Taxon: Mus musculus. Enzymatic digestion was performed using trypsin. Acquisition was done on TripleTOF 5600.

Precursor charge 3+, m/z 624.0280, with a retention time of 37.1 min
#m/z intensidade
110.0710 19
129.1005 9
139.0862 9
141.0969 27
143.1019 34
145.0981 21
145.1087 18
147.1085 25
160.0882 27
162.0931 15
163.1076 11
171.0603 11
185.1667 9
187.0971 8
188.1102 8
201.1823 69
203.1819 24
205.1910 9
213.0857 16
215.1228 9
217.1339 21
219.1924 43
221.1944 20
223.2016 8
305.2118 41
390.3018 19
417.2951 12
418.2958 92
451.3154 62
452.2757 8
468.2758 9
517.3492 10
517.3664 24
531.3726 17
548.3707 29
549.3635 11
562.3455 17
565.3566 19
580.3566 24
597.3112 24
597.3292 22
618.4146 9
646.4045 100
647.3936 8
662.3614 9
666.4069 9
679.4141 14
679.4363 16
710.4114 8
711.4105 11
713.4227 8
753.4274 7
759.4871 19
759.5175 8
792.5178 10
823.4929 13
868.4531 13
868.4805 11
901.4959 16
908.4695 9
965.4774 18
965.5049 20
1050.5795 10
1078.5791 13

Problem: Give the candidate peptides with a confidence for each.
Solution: (+304.21)-LLDM(+15.99)DGIIVEK(+304.21)
Match confidence: 99%
Close rivals: n/a

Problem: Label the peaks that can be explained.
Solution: 305.2118 cleaved tag; 390.3018 a1; 418.2958 b1; 451.3154 y1; 531.3726 b2; 562.3455 y2-18; 580.3566 y2; 618.4146 a3; 646.4045 b3; 679.4363 y3; 792.5178 y4; 901.4959 b6-64; 908.4695 b5; 965.5049 b6; 1050.5795 a7; 1078.5791 b7

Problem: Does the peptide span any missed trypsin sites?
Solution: Missed cleavages: none.